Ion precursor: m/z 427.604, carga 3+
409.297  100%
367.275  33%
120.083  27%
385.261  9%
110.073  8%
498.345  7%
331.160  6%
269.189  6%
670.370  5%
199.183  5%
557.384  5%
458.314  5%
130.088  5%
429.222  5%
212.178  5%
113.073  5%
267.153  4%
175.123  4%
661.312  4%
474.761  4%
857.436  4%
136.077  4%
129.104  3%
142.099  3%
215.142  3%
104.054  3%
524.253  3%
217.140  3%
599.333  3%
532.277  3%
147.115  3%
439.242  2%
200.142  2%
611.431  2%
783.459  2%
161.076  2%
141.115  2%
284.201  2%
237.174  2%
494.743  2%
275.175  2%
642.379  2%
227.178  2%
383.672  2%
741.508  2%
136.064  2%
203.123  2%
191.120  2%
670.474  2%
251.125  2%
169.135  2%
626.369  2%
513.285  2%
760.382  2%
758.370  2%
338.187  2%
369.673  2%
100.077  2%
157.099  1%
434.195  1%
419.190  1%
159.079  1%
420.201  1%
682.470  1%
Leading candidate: NRVTQAILPIR (0.90)
Mods: none
Theoretical neutral mass: 1279.7725 Da
Measured neutral mass: 1279.790 Da
Marked peaks:
  175.123 y1
  385.261 y3
  498.345 y4
  599.333 b5
  611.431 y5
  642.379 a6
  670.370 b6
  682.470 y6
  783.459 b7
Probable second peptide in the scan: ILGMNLDAGGHLTHGAK, charge 4, m/z 426.98; its peaks: y1 147.115, b2 227.178, y3 275.175, b3 284.201, y5 513.285, y6 626.369

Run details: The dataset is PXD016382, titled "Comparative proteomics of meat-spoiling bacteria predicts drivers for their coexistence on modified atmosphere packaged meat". Experimental condition: material: bacterial cells; medium: meat simulation medium; time: exponential growth phase. The peptides come from proteins digested with trypsin. The measurements used Q Exactive HF-X as the mass spectrometer and HCD for fragmentation.